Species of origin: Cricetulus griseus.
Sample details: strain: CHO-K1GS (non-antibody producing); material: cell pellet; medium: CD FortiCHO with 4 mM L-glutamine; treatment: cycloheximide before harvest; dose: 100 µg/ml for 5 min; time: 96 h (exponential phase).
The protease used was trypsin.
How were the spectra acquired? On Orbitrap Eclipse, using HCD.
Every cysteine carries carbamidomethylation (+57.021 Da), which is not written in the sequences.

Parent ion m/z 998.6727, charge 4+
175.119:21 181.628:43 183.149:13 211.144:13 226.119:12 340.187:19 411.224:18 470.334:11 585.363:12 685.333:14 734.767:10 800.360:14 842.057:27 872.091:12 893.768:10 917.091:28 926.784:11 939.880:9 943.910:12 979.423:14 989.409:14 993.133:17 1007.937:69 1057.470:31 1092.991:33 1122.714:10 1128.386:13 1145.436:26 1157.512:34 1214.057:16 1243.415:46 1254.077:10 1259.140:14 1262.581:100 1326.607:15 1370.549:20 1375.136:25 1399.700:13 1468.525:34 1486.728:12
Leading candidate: T[Phospho]RTDGDSDAEDPGAPLEAVGAGRLEEEEEDDAEYFR
Assignment confidence: 45%
Competing matches: TRTDGDS[Phospho]DAEDPGAPLEAVGAGRLEEEEEDDAEYFR, 30%; TRT[Phospho]DGDSDAEDPGAPLEAVGAGRLEEEEEDDAEYFR, 10%
The site of the modification is ambiguous.
Observed mass: 3990.662 Da
Fragment ions (first sequence): y1 = 175.119; internal PL-28 = 183.149; internal PL = 211.144; internal PGA = 226.119; internal PLE = 340.187; internal APLE = 411.224; y5 = 685.333; b14^2 = 734.767; y6 = 800.360; y22^3 = 842.057; y25^3 = 917.091; b18^2 = 939.880; y15^2 = 943.910; y16^2 = 979.423; b19^2 = 989.409; y17^2 = 1007.937; y18^2 = 1057.470; y19^2 = 1092.991; b10 = 1128.386; b11-98 = 1145.436; y20^2 = 1157.512; y21^2 = 1214.057; b11 = 1243.415; y22-17^2 = 1254.077; y22^2 = 1262.581; y24^2 = 1326.607; b14-98 = 1370.549; y25^2 = 1375.136; b14 = 1468.525